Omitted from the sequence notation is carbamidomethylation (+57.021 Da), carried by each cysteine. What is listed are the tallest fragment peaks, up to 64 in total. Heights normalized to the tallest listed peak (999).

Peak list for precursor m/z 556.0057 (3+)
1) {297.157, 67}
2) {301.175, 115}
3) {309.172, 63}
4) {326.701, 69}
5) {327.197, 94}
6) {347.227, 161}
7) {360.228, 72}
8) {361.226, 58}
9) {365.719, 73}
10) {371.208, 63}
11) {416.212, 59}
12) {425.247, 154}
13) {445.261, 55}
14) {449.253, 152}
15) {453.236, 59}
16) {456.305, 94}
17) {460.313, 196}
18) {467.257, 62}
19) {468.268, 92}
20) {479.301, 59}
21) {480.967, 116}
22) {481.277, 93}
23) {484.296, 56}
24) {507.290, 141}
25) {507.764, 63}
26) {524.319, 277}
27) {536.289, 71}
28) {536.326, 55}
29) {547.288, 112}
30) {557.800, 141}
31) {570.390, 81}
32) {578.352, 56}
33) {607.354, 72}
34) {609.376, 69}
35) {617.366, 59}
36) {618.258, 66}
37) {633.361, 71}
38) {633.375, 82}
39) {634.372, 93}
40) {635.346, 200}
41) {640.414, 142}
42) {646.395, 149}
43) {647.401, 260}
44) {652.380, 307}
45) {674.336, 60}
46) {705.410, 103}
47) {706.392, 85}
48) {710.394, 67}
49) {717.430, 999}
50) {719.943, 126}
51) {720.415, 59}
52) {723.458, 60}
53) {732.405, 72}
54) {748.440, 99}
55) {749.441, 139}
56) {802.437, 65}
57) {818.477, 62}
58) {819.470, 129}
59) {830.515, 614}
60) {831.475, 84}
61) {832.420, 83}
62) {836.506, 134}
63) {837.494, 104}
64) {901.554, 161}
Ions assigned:
ion	m/z
y3	347.227
y4	460.313
y5	646.395
y6	717.430
y7	830.515
y8	901.554
y13 2+	719.943
b5	524.319
b6	652.380
b8	836.506
b5-NH3	507.290
b6-H2O	634.372
b6-NH3	635.346
b7-NH3	748.440
b8-NH3	819.470
int PAQ	297.157
int LAW	371.208
int PAQLA	481.277
int LAWL	484.296
Putative IDs:
- QVKPAQLALAWLLSK (likely)
- QVKPAQLALAWILSK (unlikely)
The I/L forms fit the peaks equally well.
Neutral mass: 1664.995 Da

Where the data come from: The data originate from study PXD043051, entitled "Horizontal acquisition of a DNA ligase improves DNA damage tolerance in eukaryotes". Sample species: Adineta vaga. Experimental condition: material: whole animal soluble protein extract. Enzymatic digestion was performed using trypsin. Spectra were acquired on timsTOF Pro.